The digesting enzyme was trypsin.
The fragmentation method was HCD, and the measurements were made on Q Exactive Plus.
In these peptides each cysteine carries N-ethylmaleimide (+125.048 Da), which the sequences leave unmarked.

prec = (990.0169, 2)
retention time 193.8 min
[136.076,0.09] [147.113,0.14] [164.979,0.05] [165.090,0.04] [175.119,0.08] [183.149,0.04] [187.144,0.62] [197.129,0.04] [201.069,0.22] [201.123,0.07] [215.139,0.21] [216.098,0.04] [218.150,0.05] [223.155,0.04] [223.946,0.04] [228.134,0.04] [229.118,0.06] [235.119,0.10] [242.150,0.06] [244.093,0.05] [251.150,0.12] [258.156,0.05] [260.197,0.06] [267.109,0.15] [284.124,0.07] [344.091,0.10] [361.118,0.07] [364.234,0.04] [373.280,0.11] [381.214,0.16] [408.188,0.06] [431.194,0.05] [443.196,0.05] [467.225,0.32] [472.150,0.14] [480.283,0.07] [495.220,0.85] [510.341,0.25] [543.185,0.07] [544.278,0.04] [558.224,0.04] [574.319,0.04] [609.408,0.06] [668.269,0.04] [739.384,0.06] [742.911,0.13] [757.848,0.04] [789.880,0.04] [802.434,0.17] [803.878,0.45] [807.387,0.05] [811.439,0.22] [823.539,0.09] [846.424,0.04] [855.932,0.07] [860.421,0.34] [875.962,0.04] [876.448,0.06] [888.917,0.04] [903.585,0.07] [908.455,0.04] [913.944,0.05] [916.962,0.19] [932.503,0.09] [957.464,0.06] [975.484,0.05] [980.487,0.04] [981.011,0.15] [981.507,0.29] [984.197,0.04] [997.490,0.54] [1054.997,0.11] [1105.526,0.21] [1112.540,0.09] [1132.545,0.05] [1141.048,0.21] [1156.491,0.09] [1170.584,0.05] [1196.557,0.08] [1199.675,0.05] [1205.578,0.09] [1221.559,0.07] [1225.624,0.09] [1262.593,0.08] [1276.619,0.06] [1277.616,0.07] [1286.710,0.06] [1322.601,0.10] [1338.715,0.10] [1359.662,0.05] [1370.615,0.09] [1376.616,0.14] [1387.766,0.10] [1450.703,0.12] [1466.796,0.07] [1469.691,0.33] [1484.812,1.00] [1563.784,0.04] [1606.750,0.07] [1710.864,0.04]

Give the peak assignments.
[(147.113, "y_1"), (187.144, "int(TL-28)"), (197.129, "int(TL-18)"), (201.123, "a_2"), (215.139, "int(TL)"), (223.155, "int(HL-28)"), (229.118, "b_2"), (235.119, "int(HP)"), (251.150, "int(HL)"), (260.197, "y_2"), (267.109, "int(EH)"), (364.234, "int(HLL)"), (373.280, "y_3"), (467.225, "a_4"), (495.220, "b_4"), (510.341, "y_4"), (609.408, "y_5"), (742.911, "y_13^2"), (802.434, "y_14-18^2"), (803.878, "b_14^2"), (811.439, "y_14^2"), (823.539, "y_7"), (860.421, "b_15^2"), (875.962, "y_15^2"), (908.455, "b_16-17^2"), (916.962, "b_16^2"), (932.503, "y_16^2"), (981.011, "prec-18^2"), (981.507, "prec-17^2"), (1156.491, "b_10"), (1199.675, "y_10"), (1286.710, "y_11"), (1370.615, "b_12"), (1387.766, "y_12"), (1466.796, "y_13-18"), (1469.691, "b_13"), (1484.812, "y_13"), (1606.750, "b_14")]

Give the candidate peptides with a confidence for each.
  DLEHPTSNFDTLVHLLK | 99%